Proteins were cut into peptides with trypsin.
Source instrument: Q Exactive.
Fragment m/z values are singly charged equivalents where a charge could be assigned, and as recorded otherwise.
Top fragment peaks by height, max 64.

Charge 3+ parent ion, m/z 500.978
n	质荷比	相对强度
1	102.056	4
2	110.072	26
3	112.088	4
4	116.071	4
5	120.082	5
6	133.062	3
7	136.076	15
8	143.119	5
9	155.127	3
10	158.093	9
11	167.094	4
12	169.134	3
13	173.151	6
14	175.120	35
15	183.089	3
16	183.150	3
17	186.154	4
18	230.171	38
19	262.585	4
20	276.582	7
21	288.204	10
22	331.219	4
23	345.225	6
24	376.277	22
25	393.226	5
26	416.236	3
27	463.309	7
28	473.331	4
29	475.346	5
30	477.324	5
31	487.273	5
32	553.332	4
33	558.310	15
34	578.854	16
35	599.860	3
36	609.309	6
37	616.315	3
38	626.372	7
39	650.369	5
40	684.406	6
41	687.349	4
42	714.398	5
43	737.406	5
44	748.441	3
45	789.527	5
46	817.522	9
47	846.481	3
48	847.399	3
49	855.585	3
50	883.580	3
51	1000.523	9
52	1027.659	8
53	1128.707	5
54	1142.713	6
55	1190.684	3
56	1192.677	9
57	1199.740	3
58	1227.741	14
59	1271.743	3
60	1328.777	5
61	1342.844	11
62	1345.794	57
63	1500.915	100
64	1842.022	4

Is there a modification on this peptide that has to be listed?
Yes. Mods: a TMT 6/10/11-plex tag on the N-terminus and a TMT 6/10/11-plex tag on K3.

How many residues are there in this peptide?
Length: 9 residues.

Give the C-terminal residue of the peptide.
That is arginine (R).

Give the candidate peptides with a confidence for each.
[+229.1629]-ETK[+229.1629]PLEAVR
Estimated probability: 98%
Lower-ranked matches: none in contention

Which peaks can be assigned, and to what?
imm E at 102.06 | imm R-NH3 at 112.09 | y1-NH3 at 158.09 | y1 at 175.12 | cleaved tag at 230.17 | a1 at 331.22 | y3 at 345.23 | b6^2+ at 578.85 | y6 at 684.41 | a3 at 789.53 | b3 at 817.52 | b5 at 1027.66 | y8 at 1142.71 | a7 at 1199.74 | b7 at 1227.74 | prec at 1500.92

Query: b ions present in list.
b3, b5, b6 and b7.

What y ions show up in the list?
y1, y3, y6 and y8.

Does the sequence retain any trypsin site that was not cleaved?
Count: 0.